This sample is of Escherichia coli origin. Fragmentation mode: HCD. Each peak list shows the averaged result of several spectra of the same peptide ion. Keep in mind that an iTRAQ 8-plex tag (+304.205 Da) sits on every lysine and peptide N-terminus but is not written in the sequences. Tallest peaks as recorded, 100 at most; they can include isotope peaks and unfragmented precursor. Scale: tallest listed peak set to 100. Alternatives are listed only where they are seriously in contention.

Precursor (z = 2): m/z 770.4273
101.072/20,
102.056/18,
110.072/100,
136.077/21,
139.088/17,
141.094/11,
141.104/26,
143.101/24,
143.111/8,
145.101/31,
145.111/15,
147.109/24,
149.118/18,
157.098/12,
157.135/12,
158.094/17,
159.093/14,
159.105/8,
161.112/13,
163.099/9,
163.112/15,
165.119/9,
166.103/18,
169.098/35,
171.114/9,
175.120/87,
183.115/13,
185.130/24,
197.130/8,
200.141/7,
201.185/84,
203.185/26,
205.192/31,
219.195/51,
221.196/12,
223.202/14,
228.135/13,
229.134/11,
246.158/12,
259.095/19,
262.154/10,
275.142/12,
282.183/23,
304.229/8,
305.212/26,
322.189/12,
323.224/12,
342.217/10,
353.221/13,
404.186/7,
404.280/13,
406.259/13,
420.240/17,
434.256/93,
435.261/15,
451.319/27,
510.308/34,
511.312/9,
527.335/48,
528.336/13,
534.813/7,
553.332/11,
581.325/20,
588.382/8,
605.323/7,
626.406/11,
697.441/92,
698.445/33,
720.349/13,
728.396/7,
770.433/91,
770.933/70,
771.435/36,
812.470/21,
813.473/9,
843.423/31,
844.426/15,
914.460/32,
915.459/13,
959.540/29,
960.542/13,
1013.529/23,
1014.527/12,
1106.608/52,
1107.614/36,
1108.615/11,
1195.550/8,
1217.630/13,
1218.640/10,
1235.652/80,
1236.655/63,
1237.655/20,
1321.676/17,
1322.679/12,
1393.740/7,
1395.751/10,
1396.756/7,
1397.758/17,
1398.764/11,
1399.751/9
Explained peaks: 102.06: imm E | 158.09: y1-NH3 | 175.12: y1 | 229.13: y2-NH3 | 246.16: y2 | 282.18: int. PAL | 305.21: whole tag | 342.22: y3-NH3 | 353.22: int. PALA | 406.26: a1 | 434.26: b1 | 435.26: b1 isotope | 510.31: y5-NH3 | 511.31: y5-NH3 isotope | 527.34: y5 | 528.34: y5 isotope | 553.33: a2 | 581.33: b2 | 626.41: y6 | 697.44: y7 | 698.45: y7 isotope | 728.40: b3 | 770.43: precursor++ | 770.93: precursor++ isotope | 771.44: precursor++ 2nd isotope | 812.47: y8 | 813.47: y8 isotope | 843.42: b4 | 844.43: b4 isotope | 914.46: b5 | 915.46: b5 isotope | 959.54: y9 | 960.54: y9 isotope | 1013.53: b6 | 1014.53: b6 isotope | 1106.61: y10 | 1107.61: y10 isotope | 1108.62: y10 2nd isotope
Matches: {"EFFDAVPALAR": "high, 99%"}
Calculated mass: 1538.8400 Da
Intensity explained: 48%
Bond coverage: 8 of 10
Species: Escherichia coli
Order taken from the database: P7-L9